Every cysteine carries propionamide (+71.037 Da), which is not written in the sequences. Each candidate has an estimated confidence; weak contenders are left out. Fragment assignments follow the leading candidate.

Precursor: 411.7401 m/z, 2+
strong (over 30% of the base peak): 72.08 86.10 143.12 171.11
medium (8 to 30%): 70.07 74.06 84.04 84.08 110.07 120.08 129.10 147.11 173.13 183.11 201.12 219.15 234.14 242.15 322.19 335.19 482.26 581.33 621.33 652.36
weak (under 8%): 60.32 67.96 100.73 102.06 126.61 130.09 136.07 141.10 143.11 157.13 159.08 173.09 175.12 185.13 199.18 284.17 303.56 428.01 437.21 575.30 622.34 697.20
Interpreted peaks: imm V at 72.08, imm T at 74.06, imm K-NH3 at 84.08, imm L/I at 86.10, imm F at 120.08, y1-H2O at 129.10, y1-NH3 at 130.09, a2 at 143.12, y1 at 147.11, internal-LA-CO at 157.13, b2 at 171.11, internal-LA at 185.13, y2 at 234.14, b3 at 242.15, y3 at 335.19, y4 at 482.26, y5 at 581.33, y6 at 652.36
Candidate sequences:
- GLAVFTSK, 99%
Chemical formula: C38H63N9O11; Precursor error: +1.1 ppm; Organism: Bos taurus; Precursor neutral mass: 821.466 Da; Order not shown by the fragments: G1-L2

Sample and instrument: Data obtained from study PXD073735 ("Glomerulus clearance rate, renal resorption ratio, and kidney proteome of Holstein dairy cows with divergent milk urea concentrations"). The sample was taken from Bos taurus. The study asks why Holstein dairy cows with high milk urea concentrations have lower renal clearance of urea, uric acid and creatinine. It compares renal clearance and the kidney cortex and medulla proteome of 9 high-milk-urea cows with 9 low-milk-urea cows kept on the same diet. Experimental condition: strain: German Holstein; material: kidney cortex and medulla; medium: total mixed ration, 15% crude protein. Digested with trypsin. Recorded on Q Exactive HF.